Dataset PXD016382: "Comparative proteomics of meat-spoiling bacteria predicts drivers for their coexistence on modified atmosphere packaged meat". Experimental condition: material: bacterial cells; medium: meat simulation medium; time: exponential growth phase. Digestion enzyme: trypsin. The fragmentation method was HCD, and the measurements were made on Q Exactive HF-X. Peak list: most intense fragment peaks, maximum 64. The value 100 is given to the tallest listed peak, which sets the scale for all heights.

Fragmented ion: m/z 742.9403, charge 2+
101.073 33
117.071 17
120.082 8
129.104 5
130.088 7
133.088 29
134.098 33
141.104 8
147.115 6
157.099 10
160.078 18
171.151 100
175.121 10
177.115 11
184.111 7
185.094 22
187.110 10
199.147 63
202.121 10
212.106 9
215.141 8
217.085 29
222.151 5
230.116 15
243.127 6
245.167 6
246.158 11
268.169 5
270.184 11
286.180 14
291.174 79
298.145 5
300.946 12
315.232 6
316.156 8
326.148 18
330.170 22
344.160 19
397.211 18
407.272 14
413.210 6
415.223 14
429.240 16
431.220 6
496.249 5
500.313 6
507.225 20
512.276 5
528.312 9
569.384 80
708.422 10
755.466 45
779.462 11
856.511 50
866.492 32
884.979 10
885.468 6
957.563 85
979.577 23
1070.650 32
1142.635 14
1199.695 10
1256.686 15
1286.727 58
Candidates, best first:
  VVSELTTWPLLAR (99%)
Formula: C69H113N17O19; Error: +17.6 ppm; Explained intensity: 55%; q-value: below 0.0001; Observed mass: 1483.866 Da
Ions assigned: 171.151 -> a(2), 175.121 -> y(1), 187.110 -> internal-VS, 199.147 -> b(2), 215.141 -> internal-LT, 217.085 -> internal-SE, 246.158 -> y(2), 268.169 -> b(3)-H2O, 286.180 -> b(3), 298.145 -> internal-VSE-H2O, 316.156 -> internal-VSE, 330.170 -> internal-SEL, 397.211 -> b(4)-H2O, 415.223 -> b(4), 429.240 -> internal-VSEL, 431.220 -> internal-SELT, 500.313 -> a(5), 528.312 -> b(5), 569.384 -> y(5), 755.466 -> y(6), 856.511 -> y(7), 957.563 -> y(8), 1070.650 -> y(9), 1199.695 -> y(10), 1286.727 -> y(11)